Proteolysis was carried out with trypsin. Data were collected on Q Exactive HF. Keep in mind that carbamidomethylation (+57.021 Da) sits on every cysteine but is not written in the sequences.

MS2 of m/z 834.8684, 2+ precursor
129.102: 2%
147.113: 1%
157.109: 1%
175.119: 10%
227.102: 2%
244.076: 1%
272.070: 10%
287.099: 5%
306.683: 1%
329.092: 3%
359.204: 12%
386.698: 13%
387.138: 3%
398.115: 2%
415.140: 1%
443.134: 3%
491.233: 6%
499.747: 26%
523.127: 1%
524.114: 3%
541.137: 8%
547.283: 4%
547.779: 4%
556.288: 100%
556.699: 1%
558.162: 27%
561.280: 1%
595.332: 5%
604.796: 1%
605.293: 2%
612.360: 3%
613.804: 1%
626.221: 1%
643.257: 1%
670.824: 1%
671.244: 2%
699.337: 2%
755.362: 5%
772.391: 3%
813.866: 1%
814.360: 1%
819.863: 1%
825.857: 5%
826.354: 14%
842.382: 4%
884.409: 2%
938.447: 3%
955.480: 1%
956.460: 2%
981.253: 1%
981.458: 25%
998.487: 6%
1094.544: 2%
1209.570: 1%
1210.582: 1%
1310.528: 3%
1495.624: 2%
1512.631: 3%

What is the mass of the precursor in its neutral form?
Neutral mass = 2 × (m/z − 1.00728) = 1667.722 Da.

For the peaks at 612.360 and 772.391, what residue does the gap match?
That is a gap of 160.031, so it matches cysteine (C) with carbamidomethylation (residue mass 160.031).

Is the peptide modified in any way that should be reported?
Yes. Modification list: ammonia loss on Q2.

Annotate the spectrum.
556.29 (y9++), 558.16 (b5), 499.75 (y8++), 981.46 (y8-NH3), 826.35 (p-NH3++), 359.20 (y3), 272.07 (b2), 175.12 (y1), 541.14 (b5-NH3), 998.49 (y8), 491.23 (y8-NH3++), 825.86 (p-H2O++), 755.36 (y6-NH3), 595.33 (y5-NH3), 287.10 (int. GND), 547.78 (y9-NH3++), 547.28 (y9-H2O++), 443.13 (b4), 329.09 (b3), 1310.53 (b11), 612.36 (y5), 772.39 (y6), 605.29 (y10-NH3++), 227.10 (int. PE), 671.24 (b6), 1094.54 (y9-NH3), 699.34 (y12++), 884.41 (y7-NH3), 670.82 (y11++), 613.80 (y10++), 244.08 (a2), 1210.58 (y10-NH3 isotope), 1209.57 (y10-NH3), 157.11 (y1-H2O), 415.14 (a4), 604.80 (y10-H2O++)

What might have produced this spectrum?
#1 CQ[-17.0265]GNDLPECPRPSR (fairly high)

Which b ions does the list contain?
b2, b3, b4, b5, b6 and b11.

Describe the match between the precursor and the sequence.
The expected m/z is 834.8645, making the error +4.7 ppm.

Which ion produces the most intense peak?
The identity of the m/z 556.288 peak is y9++: the last 9 residues (LPECPRPSR), charge 2+.

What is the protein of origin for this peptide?
Greglin (A0A1B1MRN4, Locusta migratoria), residues 124 to 137.